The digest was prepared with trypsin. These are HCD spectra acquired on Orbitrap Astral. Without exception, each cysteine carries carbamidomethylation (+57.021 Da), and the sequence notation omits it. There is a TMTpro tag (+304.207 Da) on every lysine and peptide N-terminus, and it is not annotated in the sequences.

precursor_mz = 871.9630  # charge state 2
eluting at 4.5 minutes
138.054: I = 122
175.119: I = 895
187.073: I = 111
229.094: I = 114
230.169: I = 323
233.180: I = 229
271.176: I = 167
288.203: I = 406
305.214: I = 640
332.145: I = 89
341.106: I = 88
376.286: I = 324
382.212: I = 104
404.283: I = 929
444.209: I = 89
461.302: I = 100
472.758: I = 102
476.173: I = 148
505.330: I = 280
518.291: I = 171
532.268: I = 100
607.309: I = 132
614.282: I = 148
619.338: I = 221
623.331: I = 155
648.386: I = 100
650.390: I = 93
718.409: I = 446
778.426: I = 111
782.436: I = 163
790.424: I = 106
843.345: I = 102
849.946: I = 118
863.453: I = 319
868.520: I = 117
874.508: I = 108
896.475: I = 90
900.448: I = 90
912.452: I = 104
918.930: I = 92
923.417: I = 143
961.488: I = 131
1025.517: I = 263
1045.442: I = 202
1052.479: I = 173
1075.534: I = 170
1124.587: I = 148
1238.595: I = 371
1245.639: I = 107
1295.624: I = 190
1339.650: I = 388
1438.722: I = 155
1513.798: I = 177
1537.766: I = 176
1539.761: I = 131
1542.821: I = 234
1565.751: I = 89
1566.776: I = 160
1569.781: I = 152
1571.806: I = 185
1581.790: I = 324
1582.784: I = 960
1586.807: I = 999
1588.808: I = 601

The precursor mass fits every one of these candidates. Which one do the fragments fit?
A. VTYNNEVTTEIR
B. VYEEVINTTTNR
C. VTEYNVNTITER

Chosen: A (VTYNNEVTTEIR).

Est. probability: 99%
Explained peaks: 175.119 y(1), 229.094 int(NN), 271.176 y(2)-NH3, 288.203 y(2), 305.214 cleaved tag, 332.145 int(TTE), 376.286 a(1), 404.283 b(1), 444.209 int(NEVT), 505.330 b(2), 518.291 y(4), 619.338 y(5), 650.390 b(3)-H2O, 718.409 y(6), 782.436 b(4), 863.453 precursor-NH3 2+, 896.475 b(5), 961.488 y(8), 1025.517 b(6), 1075.534 y(9), 1124.587 b(7), 1238.595 y(10), 1339.650 y(11)